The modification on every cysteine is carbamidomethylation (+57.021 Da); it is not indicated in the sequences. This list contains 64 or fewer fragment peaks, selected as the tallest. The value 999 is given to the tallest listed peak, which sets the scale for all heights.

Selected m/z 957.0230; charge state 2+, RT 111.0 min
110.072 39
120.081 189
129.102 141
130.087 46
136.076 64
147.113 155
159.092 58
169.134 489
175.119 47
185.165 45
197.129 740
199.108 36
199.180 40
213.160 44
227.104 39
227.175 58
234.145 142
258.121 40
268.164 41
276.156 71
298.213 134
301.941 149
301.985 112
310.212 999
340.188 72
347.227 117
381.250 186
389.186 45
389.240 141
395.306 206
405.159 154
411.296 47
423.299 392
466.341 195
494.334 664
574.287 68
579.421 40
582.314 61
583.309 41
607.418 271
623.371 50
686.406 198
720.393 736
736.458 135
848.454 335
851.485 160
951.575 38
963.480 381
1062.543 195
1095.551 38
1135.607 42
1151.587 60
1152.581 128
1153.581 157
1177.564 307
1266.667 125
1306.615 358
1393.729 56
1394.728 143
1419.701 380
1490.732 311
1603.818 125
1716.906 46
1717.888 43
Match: PVLLALEDVDGAPSFLEK
Est. probability: 0.99
Chemical formula: C88H141N19O28; Calculated mass: 1912.0193 Da; Explained intensity: 76%; Order not fixed by the main ion series: P1-V2, G11-A12, P13-F15
Assigned peaks:
147.113	y1
276.156	y2
389.240	y3
720.393	y6
848.454	y8
963.480	y9
1062.543	y10
1177.564	y11
1306.615	y12
1419.701	y13
1490.732	y14
1603.818	y15
1716.906	y16
197.129	b2
310.212	b3
423.299	b4
494.334	b5
607.418	b6
736.458	b7
851.485	b8
129.102	y1-H2O
130.087	y1-NH3
169.134	a2
466.341	a5
579.421	a6
185.165	int(VL-CO)
199.180	int(LL-CO)
213.160	int(VL)
227.175	int(LL)
298.213	int(LLA)
411.296	int(LLAL)
574.287	int(PSFLE)
120.081	imm. F

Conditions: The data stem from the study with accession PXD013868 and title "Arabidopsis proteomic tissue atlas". The specimen is from Arabidopsis thaliana. Sample details: strain: Columbia-0; genotype: wild type. Proteins were proteolysed with trypsin. MS2 spectra: HCD, acquired on Q Exactive HF.